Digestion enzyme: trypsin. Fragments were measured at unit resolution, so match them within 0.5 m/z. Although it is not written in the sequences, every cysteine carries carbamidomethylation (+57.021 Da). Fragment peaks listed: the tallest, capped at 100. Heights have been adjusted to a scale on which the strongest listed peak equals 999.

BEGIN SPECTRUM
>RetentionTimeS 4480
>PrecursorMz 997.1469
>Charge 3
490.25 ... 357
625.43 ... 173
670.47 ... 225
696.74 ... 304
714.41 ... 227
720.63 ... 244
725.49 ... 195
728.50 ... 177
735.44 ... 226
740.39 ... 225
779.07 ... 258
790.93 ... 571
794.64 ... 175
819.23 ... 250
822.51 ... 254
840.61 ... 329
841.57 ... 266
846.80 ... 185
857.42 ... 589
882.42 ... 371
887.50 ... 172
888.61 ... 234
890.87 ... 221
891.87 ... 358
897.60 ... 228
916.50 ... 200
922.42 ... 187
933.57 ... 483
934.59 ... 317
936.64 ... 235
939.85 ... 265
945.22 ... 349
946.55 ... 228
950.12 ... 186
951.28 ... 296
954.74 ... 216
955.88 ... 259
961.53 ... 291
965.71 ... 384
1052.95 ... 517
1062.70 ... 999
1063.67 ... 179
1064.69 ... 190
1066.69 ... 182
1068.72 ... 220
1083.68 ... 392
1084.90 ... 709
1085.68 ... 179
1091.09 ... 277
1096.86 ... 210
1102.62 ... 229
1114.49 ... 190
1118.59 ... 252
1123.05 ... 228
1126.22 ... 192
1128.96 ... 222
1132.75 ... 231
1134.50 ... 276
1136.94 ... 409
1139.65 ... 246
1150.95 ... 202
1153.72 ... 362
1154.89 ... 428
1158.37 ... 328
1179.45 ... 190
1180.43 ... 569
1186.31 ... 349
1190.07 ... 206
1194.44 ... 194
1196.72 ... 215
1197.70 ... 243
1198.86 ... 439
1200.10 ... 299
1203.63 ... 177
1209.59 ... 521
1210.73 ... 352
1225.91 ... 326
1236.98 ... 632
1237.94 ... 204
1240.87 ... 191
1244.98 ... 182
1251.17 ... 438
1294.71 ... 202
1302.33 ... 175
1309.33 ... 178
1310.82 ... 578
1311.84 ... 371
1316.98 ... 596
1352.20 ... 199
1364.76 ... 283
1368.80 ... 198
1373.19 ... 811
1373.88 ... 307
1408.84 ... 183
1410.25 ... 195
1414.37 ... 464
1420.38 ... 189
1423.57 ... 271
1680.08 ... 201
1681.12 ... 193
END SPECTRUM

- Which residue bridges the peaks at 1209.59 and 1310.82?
  The observed gap, 101.23, agrees with the residue mass of threonine (T), 101.05.

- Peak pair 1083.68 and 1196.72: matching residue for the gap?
  The gap is 113.04, which matches leucine or isoleucine (L/I), residue mass 113.08.

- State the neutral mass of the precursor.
  Taking the proton mass 1.00728 off the m/z and then multiplying by 3 gives 2988.419 Da.

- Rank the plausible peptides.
  1. AATTTFM(+15.99)TNQIGDVLVTFENEAEMIAR | 99%

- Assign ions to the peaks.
  490.25  y4
933.57  y8
1062.70  y9
1209.59  y10
1310.82  y11
897.60  y16²⁺
1373.88  y24²⁺
740.39  b7
1083.68  b10
1196.72  b11
1368.80  b13
790.93  b15²⁺
1680.08  b16
840.61  b16²⁺
1150.95  b21²⁺
1186.31  b22²⁺
934.59  y8 M+1
1063.67  y9 M+1
1210.73  y10 M+1
1311.84  y11 M+1
1681.12  b16 M+1

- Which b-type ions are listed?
  b7, b10, b11, b13, b15, b16, b21 and b22.

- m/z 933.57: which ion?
  m/z: 933.57 | Ion: y8 | Description: the last 8 residues (NEAEMIAR), charge 1+

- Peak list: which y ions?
  y4, y8, y9, y10, y11, y16 and y24.

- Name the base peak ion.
  The signal at m/z 1062.70 corresponds to y9, namely the last 9 residues (ENEAEMIAR), charge 1+.